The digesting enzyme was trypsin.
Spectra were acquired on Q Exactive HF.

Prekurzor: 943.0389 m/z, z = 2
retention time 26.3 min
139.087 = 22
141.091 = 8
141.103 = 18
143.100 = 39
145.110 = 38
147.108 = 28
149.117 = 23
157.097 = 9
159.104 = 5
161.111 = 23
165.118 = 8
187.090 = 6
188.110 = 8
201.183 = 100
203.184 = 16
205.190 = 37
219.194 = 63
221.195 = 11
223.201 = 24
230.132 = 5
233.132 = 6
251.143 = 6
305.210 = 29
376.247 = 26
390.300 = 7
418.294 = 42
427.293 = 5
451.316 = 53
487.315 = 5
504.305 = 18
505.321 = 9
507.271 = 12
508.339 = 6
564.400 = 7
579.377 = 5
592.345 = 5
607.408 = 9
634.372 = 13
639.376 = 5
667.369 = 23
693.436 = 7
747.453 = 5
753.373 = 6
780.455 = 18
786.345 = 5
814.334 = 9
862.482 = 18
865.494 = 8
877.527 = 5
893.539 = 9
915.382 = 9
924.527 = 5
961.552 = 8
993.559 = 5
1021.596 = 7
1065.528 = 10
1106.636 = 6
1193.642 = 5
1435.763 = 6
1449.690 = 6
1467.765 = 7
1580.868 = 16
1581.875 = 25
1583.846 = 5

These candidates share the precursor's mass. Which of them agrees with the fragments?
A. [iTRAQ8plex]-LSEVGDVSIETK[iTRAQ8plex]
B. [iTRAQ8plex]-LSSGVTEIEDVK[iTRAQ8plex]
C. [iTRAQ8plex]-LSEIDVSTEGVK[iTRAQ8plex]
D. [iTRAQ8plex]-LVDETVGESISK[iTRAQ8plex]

C fits best.

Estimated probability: 0.99
Fragment matches: 305.210 [intact tag]; 390.300 [a1]; 418.294 [b1]; 451.316 [y1]; 487.315 [b2-H2O]; 505.321 [b2]; 607.408 [y3]; 634.372 [b3]; 747.453 [b4]; 862.482 [b5]; 924.527 [y6]; 961.552 [b6]; 1467.765 [y11]